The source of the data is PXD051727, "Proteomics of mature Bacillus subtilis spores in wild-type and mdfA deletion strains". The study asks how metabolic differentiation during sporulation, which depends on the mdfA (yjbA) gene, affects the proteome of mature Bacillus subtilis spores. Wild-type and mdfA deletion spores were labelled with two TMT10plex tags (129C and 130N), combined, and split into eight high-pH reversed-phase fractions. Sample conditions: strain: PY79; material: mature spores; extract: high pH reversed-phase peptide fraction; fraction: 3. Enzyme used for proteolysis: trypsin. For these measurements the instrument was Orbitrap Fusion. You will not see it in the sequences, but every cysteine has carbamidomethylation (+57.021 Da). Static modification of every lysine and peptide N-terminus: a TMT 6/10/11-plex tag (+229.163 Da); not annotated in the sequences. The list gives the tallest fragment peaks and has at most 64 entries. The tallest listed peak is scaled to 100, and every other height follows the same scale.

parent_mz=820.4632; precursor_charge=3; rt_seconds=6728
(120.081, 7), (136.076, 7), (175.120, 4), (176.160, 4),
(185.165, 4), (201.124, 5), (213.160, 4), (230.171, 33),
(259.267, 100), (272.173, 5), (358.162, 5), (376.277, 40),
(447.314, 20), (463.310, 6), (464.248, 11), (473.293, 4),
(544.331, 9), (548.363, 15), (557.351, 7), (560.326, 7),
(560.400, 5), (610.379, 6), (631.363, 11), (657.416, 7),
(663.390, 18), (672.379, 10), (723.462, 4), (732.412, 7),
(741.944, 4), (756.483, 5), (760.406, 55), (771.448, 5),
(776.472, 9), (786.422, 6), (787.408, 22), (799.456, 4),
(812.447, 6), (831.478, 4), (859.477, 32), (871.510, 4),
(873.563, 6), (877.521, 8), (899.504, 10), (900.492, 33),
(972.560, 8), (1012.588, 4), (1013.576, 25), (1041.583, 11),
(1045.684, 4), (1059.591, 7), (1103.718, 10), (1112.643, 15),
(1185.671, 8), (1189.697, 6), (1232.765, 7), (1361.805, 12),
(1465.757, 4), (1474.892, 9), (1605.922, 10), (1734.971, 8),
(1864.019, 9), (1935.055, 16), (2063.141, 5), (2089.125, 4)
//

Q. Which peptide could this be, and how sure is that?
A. VIDN[+0.9840]N[+0.9840]IIVLEDLTLDTAK (high)

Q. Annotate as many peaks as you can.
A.
230.171: tag ion
358.162: LED internal
376.277: y1
447.314: y2
548.363: y3
557.351: b3
663.390: y4
672.379: b4
776.472: y5
787.408: b5
877.521: y6
900.492: b6
1013.576: b7
1112.643: b8

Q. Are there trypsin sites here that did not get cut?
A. Zero.